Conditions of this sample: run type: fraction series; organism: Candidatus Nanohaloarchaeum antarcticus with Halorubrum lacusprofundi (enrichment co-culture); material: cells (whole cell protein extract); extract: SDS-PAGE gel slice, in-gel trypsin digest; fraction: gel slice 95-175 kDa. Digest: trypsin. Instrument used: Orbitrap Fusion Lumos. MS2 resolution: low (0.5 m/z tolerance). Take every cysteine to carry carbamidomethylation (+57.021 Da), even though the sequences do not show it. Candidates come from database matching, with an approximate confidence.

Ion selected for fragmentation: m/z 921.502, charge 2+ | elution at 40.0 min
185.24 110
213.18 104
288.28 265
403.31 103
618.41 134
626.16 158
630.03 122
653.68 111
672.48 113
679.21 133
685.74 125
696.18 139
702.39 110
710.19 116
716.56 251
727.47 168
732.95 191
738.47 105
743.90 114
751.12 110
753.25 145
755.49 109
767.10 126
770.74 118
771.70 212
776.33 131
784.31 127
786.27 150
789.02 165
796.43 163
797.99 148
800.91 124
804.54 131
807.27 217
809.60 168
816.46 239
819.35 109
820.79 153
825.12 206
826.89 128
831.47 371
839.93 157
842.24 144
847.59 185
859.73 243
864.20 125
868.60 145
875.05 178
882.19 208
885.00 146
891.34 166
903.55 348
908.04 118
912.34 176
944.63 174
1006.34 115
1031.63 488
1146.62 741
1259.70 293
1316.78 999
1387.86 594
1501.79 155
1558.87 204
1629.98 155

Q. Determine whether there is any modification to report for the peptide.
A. No, none.

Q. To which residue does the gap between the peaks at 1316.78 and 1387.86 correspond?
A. Spacing 71.08 -> alanine (A), residue mass 71.04.

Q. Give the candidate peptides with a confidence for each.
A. VLAGNAGLDSIDTLVDLR, confident, 99%

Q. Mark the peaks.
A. 185.24 (a2), 213.18 (b2), 288.28 (y2), 403.31 (y3), 716.56 (y6), 831.47 (y7), 944.63 (y8), 1031.63 (y9), 1146.62 (y10), 1259.70 (y11), 1316.78 (y12), 1387.86 (y13), 1501.79 (y14), 1558.87 (y15), 1629.98 (y16)

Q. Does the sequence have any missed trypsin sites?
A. The peptide contains none.

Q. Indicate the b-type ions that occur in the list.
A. b2.